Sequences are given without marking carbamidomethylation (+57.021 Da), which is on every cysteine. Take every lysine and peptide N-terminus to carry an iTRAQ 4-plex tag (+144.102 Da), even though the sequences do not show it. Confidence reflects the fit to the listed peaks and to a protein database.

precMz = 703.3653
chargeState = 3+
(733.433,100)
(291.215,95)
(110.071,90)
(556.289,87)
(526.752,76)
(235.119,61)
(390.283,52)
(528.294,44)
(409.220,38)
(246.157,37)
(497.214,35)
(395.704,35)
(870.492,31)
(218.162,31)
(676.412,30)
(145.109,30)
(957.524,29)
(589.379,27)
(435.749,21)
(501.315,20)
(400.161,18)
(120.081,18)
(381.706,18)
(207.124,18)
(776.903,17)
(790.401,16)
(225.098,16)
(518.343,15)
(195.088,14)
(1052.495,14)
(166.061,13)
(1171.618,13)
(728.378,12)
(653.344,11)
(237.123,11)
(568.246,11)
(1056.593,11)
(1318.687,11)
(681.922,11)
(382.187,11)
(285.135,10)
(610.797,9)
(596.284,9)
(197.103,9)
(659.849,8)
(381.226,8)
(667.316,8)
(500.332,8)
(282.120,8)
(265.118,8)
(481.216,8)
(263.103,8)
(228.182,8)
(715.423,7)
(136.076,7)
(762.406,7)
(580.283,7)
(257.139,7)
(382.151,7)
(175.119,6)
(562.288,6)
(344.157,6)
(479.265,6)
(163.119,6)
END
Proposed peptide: TYFPHFDVSHGSAQVK (prob. 0.99)
Molecular formula: C92[13C]6H142N24[15N]2O26; Bonds covered: 15 of 15; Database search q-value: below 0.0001; Neutral mass: 2107.074 Da
Ions assigned: {"110.071": "imm(H)", "120.081": "imm(F)", "136.076": "imm(Y)", "145.109": "whole tag", "195.088": "internal-HG", "197.103": "internal-SH-CO", "207.124": "internal-PH-CO", "218.162": "a(1)", "225.098": "internal-SH", "235.119": "internal-PH", "246.157": "b(1)", "257.139": "internal-HF-CO", "263.103": "internal-FD", "282.120": "internal-SHG", "285.135": "internal-HF", "291.215": "y(1)", "344.157": "internal-GSAQ", "381.226": "a(2)", "382.187": "internal-FPH", "390.283": "y(2)", "395.704": "b(5) 2+", "400.161": "internal-HFD", "409.220": "b(2)", "435.749": "y(7) 2+", "479.265": "y(8) 2+", "497.214": "internal-PHFD", "500.332": "y(3)-H2O", "501.315": "y(3)-NH3", "518.343": "y(3)", "526.752": "b(7) 2+", "528.294": "a(3)", "556.289": "b(3)", "589.379": "y(4)", "596.284": "internal-PHFDV", "610.797": "b(9)-H2O 2+", "653.344": "b(4)", "659.849": "y(11) 2+", "676.412": "y(5)", "715.423": "y(6)-H2O", "728.378": "y(12) 2+", "733.433": "y(6)", "762.406": "a(5)", "776.903": "y(13) 2+", "790.401": "b(5)", "870.492": "y(7)", "957.524": "y(8)", "1052.495": "b(7)", "1056.593": "y(9)", "1171.618": "y(10)", "1318.687": "y(11)"}

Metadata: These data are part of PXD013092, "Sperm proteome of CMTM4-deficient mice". The specimen is from Mus musculus. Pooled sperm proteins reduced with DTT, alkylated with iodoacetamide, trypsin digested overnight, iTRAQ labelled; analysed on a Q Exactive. Enzyme: trypsin. The instrument in this experiment was Q Exactive.